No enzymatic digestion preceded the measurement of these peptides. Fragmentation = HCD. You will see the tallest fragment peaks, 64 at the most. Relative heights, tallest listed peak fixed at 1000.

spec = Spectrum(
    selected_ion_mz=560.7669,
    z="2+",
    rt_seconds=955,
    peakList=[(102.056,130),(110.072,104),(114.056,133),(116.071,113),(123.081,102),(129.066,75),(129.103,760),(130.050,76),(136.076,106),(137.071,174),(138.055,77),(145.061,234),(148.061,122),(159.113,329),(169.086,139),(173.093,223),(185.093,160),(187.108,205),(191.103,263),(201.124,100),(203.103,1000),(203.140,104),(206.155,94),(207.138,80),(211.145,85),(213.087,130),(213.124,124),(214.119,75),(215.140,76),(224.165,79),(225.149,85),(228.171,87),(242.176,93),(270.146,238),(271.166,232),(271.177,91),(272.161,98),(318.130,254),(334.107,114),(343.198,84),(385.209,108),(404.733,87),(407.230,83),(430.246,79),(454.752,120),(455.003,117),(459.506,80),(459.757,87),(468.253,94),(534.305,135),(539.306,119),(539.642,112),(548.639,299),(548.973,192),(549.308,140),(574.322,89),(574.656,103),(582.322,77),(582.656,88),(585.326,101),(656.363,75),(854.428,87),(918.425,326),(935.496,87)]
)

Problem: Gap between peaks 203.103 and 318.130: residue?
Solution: The gap amounts to 115.027; the matching residue is aspartate (D) at residue mass 115.027.

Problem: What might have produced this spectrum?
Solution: VKDIEAM[Oxidation]DPS [99%]

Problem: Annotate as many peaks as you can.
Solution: 102.056 = immonium E; 185.093 = y2-H2O; 203.103 = y2; 211.145 = b2-NH3; 228.171 = b2; 318.130 = y3; 334.107 = internal AM[Oxidation]D; 343.198 = b3; 585.326 = b5; 656.363 = b6; 854.428 = b8-CH4SO; 918.425 = b8

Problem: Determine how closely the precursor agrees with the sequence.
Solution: Error in ppm: +6.6 (calculated m/z 560.7632).

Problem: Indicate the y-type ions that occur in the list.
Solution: y2 and y3.